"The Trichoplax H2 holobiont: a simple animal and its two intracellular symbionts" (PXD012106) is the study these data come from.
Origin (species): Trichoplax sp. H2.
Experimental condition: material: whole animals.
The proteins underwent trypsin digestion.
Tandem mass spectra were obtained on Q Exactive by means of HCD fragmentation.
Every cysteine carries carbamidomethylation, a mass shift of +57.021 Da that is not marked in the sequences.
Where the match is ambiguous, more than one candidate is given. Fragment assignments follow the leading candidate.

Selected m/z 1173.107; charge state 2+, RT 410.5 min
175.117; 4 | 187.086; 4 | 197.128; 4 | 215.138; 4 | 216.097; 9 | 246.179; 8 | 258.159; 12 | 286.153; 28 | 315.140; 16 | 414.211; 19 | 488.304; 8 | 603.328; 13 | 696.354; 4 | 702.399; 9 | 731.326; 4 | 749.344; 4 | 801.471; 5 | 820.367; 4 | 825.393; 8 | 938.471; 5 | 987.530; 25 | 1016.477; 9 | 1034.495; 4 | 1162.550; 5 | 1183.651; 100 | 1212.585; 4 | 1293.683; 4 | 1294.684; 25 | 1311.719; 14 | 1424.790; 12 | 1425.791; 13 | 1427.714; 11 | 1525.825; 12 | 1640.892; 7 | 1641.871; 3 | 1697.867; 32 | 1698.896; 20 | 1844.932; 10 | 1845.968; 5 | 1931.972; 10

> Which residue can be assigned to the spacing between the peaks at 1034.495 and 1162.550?
With a residue mass of 128.059, glutamine (Q) matches the gap of 128.055.

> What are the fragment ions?
246.179 (y2 +VK), 488.304 (y4 +EI), 603.328 (y5 +D), 702.399 (y6 +V), 801.471 (y7 +V), 987.530 (y9 +GE), 1183.651 (y11 +PV), 1311.719 (y12 +Q), 1424.790 (y13 +L), 1525.825 (y14 +T), 1640.892 (y15 +D), 1697.867 (y16 +G), 1844.932 (y17 +F), 1931.972 (y18 +S), 286.153 (b2 +VW), 414.211 (b3 +Q), 820.367 (b7), 1034.495 (b9 +TL), 1162.550 (b10 +Q), 1293.683 (y12-18), 1294.684 (y12-17), 1016.477 (b9-18), 258.159 (a2), 197.128 (internal-PV), 215.138 (internal-TL), 216.097 (internal-QS), 1425.791 (y13+i)

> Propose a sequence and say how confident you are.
{"VWQSFGDTLQPVGEVVDEIVK": "99%"}

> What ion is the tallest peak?
m/z 1183.651: y11, the last 11 residues (PVGEVVDEIVK), charge 1+.

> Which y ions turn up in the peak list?
y2, y4, y5, y6, y7, y9, y11, y12, y13, y14, y15, y16, y17 and y18.

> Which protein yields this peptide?
Retinol dehydrogenase (TRIADDRAFT_5213, B3RJ91, Trichoplax adhaerens), residues 221 to 241.